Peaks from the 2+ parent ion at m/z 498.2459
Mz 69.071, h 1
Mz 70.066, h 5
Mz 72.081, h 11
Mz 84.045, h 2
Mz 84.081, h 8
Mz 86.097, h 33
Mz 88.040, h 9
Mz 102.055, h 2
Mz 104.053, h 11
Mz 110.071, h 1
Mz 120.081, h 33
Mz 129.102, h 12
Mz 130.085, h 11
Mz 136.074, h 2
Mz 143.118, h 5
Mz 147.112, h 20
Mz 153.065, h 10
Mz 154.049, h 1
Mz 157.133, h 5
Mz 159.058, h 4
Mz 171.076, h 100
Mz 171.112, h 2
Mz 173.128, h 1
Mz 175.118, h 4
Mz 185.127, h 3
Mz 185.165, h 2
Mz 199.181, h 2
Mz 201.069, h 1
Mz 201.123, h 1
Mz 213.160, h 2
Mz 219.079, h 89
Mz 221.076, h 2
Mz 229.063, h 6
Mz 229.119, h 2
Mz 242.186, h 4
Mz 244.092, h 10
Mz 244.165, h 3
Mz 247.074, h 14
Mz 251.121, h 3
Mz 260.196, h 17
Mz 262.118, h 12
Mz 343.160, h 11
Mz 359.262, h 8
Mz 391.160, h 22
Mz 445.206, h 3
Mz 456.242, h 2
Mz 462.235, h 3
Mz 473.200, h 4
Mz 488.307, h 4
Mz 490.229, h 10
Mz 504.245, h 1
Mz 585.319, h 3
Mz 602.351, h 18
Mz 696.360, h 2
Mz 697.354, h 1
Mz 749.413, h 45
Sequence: DMFNEVLK
Assignment confidence: 99%
Close rivals: none
Mods: none; Error: -2.1 ppm; Bonds covered: 6 of 7; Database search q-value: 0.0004; Source protein: Acetyl-CoA carboxylase (ACC1, Q00955); Protein's organism: Saccharomyces cerevisiae; Measured neutral mass: 994.477 Da; Order not fixed by the main ion series: D1-M2
Peak identities:
ion	m/z
immonium V	72.08
immonium E-H2O	84.05
immonium K-NH3	84.08
immonium L/I	86.10
a1+	88.04
immonium E	102.06
immonium M	104.05
immonium F	120.08
y1-H2O+	129.10
y1-NH3+	130.09
y1+	147.11
int VL-CO	185.17
int EV-CO	201.12
int VL	213.16
a2+	219.08
b2-H2O+	229.06
int EV	229.12
y2-H2O+	242.19
int NE	244.09
b2+	247.07
y2+	260.20
int FN	262.12
int NEV	343.16
y3+	359.26
int FNE	391.16
int NEVL	456.24
y4+	488.31
int FNEV	490.23
y5-NH3+	585.32
y5+	602.35
y6+	749.41

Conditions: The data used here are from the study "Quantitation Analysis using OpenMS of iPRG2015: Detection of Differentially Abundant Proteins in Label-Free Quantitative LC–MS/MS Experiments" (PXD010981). Taxon: Saccharomyces cerevisiae. The sample: strain: S288c (ATCC 204508); material: tryptic digest of whole cells with spiked-in protein digests; spike-in mixture: sample 1. Protease used: trypsin. How were the spectra acquired? On Q Exactive, using HCD.